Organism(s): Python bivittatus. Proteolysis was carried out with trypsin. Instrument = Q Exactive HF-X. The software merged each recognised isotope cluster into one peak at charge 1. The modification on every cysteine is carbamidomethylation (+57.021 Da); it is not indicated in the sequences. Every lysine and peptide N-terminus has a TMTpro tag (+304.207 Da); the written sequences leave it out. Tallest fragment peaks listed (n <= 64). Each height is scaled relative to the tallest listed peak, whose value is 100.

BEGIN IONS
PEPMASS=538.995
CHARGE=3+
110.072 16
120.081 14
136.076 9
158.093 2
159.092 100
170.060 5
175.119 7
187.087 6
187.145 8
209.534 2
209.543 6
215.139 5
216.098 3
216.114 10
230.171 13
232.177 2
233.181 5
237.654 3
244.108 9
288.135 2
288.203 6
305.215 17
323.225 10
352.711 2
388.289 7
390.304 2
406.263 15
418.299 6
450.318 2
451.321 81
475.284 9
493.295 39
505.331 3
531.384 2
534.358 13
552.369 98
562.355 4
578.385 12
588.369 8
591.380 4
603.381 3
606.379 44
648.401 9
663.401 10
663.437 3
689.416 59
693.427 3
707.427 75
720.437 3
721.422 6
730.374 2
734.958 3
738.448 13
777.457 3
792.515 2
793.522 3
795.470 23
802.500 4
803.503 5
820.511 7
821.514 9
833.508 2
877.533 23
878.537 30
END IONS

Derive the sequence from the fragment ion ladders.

The neutral mass calculated from the precursor m/z 538.995 and charge 3+ is 1613.963 Da.

We read the y series from the C-terminus, starting from water plus a proton (19.018):
y1 451.321: +432.303 = K(+304.21)
y2 552.369: +101.048 = T
y3 738.448: +186.079 = W
y4 795.470: +57.022 = G
How far from the last y ion to MH+? 819.50 = residues left unassigned

The b ions, taken from the N-terminus, build up from a proton (1.007):
b1 406.263: +405.256 = T with the terminal +304.21
b2 493.295: +87.032 = S
b3 606.379: +113.084 = L/I
b4 707.427: +101.048 = T
b5 820.511: +113.084 = L/I
b6 877.533: +57.022 = G
From: last b ion; to: whole peptide (MH+ - H2O); difference: 719.43 = residues left unassigned

Peptide: TSITLGWTK | calculated mass: 1613.964 Da. Telling L from I takes more than these masses.

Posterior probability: 99%
Fragment assignments: immonium W 159.092, int(IT-CO) 187.145, int(IT) 215.139, int(GW-CO) 216.114, int(GW) 244.108, int(WT) 288.135, whole tag 305.215, b1 406.263, y1 451.321, b2-H2O 475.284, b2 493.295, y2-H2O 534.358, y2 552.369, a3 578.385, b3-H2O 588.369, b3 606.379, b4-H2O 689.416, b4 707.427, y3-H2O 720.437, y3-NH3 721.422, y3 738.448, y4-H2O 777.457, a5 792.515, y4 795.470, b5-H2O 802.500, b5 820.511, b6 877.533